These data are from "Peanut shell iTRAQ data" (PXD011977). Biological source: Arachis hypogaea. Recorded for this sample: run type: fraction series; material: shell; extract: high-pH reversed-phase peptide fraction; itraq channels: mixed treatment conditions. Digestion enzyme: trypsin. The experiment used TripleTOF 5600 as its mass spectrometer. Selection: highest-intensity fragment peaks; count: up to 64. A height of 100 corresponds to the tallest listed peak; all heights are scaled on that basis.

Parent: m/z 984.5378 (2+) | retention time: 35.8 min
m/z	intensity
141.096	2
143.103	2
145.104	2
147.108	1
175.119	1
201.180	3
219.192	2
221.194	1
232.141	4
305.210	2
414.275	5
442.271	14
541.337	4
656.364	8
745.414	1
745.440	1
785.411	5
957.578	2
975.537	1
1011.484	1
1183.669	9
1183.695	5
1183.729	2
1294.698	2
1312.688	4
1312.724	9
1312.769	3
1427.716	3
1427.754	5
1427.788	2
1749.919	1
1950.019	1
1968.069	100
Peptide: (+304.21)-HVDEPELVSALLEGR (99%)
Mods: an iTRAQ 8-plex tag on the N-terminus
Monoisotopic mass: 1967.0631 Da
Error: -1.0 ppm
Cleavages seen: 8 of 14
Measured neutral mass: 1967.061 Da
Annotated peaks:
m/z 1968.07: prec
m/z 442.27: b1
m/z 1183.67: y11
m/z 1312.72: y12
m/z 656.36: b3
m/z 1427.75: y13
m/z 414.28: a1
m/z 785.41: b4
m/z 541.34: b2
m/z 232.14: y2
m/z 957.58: y9
m/z 1294.70: y12-H2O
m/z 745.41: y7
m/z 975.54: prec-H2O^2+
m/z 175.12: y1